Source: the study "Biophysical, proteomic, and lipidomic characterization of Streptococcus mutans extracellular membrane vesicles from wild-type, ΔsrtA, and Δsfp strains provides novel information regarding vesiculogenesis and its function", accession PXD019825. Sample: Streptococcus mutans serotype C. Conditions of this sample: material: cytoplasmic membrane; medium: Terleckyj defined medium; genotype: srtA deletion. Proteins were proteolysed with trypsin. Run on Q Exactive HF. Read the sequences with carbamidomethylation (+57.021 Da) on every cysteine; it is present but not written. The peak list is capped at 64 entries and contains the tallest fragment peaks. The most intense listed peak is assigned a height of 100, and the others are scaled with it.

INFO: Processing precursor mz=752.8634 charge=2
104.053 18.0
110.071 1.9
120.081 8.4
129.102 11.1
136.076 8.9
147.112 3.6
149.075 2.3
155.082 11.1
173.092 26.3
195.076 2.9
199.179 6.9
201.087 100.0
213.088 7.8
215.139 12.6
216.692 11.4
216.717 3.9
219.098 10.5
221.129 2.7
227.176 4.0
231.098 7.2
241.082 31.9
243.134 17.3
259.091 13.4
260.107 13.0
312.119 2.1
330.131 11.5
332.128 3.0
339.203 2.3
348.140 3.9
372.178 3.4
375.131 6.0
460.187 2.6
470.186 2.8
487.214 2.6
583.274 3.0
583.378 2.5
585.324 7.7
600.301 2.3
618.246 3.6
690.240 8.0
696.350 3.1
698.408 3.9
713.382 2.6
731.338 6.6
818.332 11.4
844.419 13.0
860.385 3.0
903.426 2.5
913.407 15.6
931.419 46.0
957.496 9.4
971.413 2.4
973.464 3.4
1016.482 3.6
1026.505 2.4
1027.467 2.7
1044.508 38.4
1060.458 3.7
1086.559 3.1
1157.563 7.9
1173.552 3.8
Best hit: AEMQDDKLIIEEA, almost certain
Molecular formula: C63H105N15O25S
Theoretical neutral mass: 1503.7127 Da
Error: -0.3 ppm
Explained intensity: 71%
Bond coverage: 9 of 12
Organism: Streptococcus mutans
Observed mass: 1503.712 Da
Order not shown by the fragments: A1-E2, E12-A13
Fragment ions:
| m/z | ion |
|---|---|
| 201.087 | b2 |
| 931.419 | b8 |
| 1044.508 | b9 |
| 241.082 | EE-H2O internal |
| 173.092 | a2 |
| 104.053 | immonium M |
| 243.134 | IE internal |
| 913.407 | b8-H2O |
| 259.091 | EE internal |
| 260.107 | MQ internal |
| 215.139 | IE-CO internal |
| 330.131 | y3-H2O |
| 818.332 | b7 |
| 219.098 | y2 |
| 690.240 | b6 |
| 231.098 | EE-CO internal |
| 199.179 | LI-CO internal |
| 375.131 | MQD internal |
| 227.176 | LI internal |
| 348.140 | y3 |
| 372.178 | IEE internal |
| 332.128 | b3 |
| 1027.467 | b9-NH3 |
| 487.214 | QDDK internal |
| 460.187 | b4 |
| 903.426 | a8 |